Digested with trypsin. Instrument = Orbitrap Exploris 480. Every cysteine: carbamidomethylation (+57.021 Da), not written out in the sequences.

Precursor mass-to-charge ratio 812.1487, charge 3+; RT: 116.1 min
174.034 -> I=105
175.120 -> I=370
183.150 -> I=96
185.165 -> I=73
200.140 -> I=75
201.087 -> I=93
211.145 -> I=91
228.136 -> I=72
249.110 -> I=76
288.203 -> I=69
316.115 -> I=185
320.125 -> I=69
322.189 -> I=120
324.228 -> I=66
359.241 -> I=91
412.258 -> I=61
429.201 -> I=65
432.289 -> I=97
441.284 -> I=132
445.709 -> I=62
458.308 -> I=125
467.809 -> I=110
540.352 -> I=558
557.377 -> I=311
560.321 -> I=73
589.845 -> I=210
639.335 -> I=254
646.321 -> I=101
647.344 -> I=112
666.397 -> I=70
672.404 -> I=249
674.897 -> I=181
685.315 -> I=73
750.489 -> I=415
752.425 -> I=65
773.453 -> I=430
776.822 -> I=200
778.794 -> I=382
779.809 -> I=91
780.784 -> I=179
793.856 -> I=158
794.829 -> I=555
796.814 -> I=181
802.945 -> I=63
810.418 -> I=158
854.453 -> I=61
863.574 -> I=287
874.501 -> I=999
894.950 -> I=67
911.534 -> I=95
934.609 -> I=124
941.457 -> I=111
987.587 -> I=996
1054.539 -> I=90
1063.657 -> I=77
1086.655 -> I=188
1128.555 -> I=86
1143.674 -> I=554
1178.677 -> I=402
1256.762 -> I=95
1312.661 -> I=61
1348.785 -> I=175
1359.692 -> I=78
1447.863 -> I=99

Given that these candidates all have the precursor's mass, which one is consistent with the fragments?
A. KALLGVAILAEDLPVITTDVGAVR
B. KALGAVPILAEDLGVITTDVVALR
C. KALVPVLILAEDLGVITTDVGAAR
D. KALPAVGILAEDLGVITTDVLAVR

Which one? B, KALGAVPILAEDLGVITTDVVALR. Series b and y, matched ions: 3 for A, 26 for B, 2 for C and 22 for D.

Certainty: 0.99
Peak annotations: 175.120 y1, 183.150 int PI-CO, 200.140 b2, 201.087 int AE, 211.145 int PI, 228.136 int GAV, 288.203 y2, 316.115 int AED, 324.228 int PIL, 359.241 y3, 429.201 int LAED, 432.289 b9++, 441.284 b5, 458.308 y4, 467.809 b10++, 540.352 b6, 557.377 y5, 589.845 b12++, 639.335 int PILAED, 672.404 y6, 674.897 b14++, 750.489 b8, 773.453 y7, 863.574 b9, 874.501 y8, 934.609 b10, 987.587 y9, 1063.657 b11, 1086.655 y10, 1143.674 y11, 1178.677 b12, 1256.762 y12, 1348.785 b14, 1447.863 b15